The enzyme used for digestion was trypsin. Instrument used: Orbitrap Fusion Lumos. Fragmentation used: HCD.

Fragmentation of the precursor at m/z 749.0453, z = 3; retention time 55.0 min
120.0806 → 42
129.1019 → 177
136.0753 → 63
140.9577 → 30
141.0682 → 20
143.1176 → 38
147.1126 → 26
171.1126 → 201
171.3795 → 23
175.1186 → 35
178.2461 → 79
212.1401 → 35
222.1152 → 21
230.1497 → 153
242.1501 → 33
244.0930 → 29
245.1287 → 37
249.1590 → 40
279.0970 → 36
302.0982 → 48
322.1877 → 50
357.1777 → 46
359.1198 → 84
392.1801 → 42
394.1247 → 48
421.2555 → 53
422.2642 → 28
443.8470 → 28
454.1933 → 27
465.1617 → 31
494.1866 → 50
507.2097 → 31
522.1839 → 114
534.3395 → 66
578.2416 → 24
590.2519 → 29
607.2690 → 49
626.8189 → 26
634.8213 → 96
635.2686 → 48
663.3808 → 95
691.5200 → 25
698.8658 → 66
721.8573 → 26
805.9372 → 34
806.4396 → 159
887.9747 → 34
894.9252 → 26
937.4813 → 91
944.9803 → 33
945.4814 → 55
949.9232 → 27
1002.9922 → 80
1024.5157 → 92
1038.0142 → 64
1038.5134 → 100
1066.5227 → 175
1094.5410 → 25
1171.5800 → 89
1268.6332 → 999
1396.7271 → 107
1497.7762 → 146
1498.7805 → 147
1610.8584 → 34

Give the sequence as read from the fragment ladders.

The neutral mass calculated from the precursor m/z 749.0453 and charge 3+ is 2244.114 Da.

Stepping through the y ions from the C-terminus, beginning from water plus a proton (19.018):
y1 175.1186: +156.1008 = R
y2 322.1877: +147.0691 = F
y3 421.2555: +99.0678 = V
y4 534.3395: +113.0840 = L/I
y5 663.3808: +129.0413 = E
y6 806.4396: +143.0588 = E(+14.02)
y7 937.4813: +131.0417 = M
y8 1024.5157: +87.0344 = S
y9 1171.5800: +147.0643 = F
y10 1268.6332: +97.0532 = P
y11 1396.7271: +128.0939 = K
y12 1497.7762: +101.0491 = T
y13 1610.8584: +113.0822 = L/I
Step from the last y ion to MH+: 634.26 = a stretch of undetermined residues

b ladder, read from the N-terminal end, beginning with a proton (1.007):
b2 171.1126: +170.1053 = a gap consistent with A + V, or G + L/I
b3 242.1501: +71.0375 = A
b4 357.1777: +115.0276 = D
b6 635.2686: +278.0909 = a gap consistent with D + Y, or F + M, or M + M(+15.99)

Sequence with mass gaps: [170.1053 Da]AD[278.0909 Da]LTKPFSME[Methyl]ELVFR. Each L may be isoleucine.

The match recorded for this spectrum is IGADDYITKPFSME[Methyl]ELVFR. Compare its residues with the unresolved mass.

170.1053: IG, 170.106 by calculation
278.0909: DY, 278.090 by calculation
Total: 2244.114 Da calculated, 2244.114 Da from the precursor.

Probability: 85%
Peak annotations:
immonium F: 120.0806
immonium Y: 136.0753
a2: 143.1176
b2: 171.1126
y1: 175.1186
internal TK-H2O: 212.1401
internal TK: 230.1497
b3: 242.1501
internal GAD: 244.0930
internal PF: 245.1287
internal DY: 279.0970
internal ADD: 302.0982
y2: 322.1877
b4: 357.1777
internal GADD: 359.1198
internal DYI: 392.1801
internal DDY: 394.1247
y3: 421.2555
b5-H2O: 454.1933
internal ADDY: 465.1617
internal DDYI: 507.2097
y4: 534.3395
a6: 607.2690
y10++: 634.8213
b6: 635.2686
y5: 663.3808
y11++: 698.8658
y13++: 805.9372
y6: 806.4396
y7: 937.4813
y15++: 944.9803
y15++ M+1: 945.4814
y8: 1024.5157
y17++: 1038.0142
y17++ M+1: 1038.5134
y18++: 1066.5227
y9: 1171.5800
y10: 1268.6332
y11: 1396.7271
y12: 1497.7762
y12 M+1: 1498.7805
y13: 1610.8584